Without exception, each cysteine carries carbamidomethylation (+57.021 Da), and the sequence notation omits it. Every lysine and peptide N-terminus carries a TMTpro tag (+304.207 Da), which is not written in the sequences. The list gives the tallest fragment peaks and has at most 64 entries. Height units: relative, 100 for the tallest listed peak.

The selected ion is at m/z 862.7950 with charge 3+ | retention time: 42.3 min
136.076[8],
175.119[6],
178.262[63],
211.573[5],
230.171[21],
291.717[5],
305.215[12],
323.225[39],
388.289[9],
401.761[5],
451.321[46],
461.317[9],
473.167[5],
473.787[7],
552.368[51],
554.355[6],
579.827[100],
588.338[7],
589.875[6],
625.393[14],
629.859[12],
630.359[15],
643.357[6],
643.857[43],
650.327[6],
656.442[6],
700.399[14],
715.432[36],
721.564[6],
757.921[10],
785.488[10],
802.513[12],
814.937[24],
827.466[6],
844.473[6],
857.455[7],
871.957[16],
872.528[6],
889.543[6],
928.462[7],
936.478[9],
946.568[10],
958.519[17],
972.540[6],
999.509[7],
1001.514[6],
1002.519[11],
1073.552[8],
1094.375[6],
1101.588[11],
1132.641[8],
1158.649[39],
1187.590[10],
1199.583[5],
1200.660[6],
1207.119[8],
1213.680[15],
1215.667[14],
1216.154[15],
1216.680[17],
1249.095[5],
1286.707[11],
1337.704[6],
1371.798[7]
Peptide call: RVIESGPDQLNDNEYTK 99%
PTMs: only the fixed ones | Elemental formula: C99[13C]14H182N26[15N]4O38 | Theoretical neutral mass: 2585.3582 Da | Cleavages seen: 13 of 16 | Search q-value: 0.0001 | Species: Mus musculus | Residues whose order the peaks leave open: V2-E4, P7-D8
Fragment ions: 136.076 is imm. Y, 305.215 is intact tag, 401.761 is b4++, 451.321 is y1, 461.317 is b1, 473.167 is int. NDNE, 473.787 is b6++, 552.368 is y2, 579.827 is b8++, 643.857 is b9++, 656.442 is b3-NH3, 700.399 is b10++, 715.432 is y3, 785.488 is b4-NH3, 802.513 is b4, 814.937 is b12++, 844.473 is y4, 871.957 is b13++, 889.543 is b5, 936.478 is b14++, 946.568 is b6, 958.519 is y5, 1073.552 is y6, 1158.649 is b8, 1187.590 is y7, 1286.707 is b9

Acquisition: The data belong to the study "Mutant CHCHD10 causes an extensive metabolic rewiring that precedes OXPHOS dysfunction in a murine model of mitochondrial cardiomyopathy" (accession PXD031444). Material from Mus musculus was analysed. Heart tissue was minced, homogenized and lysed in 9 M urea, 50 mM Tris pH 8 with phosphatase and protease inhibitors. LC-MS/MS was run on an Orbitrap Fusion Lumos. Digestion was done with trypsin. The instrument was Orbitrap Fusion Lumos, and the fragmentation method was HCD.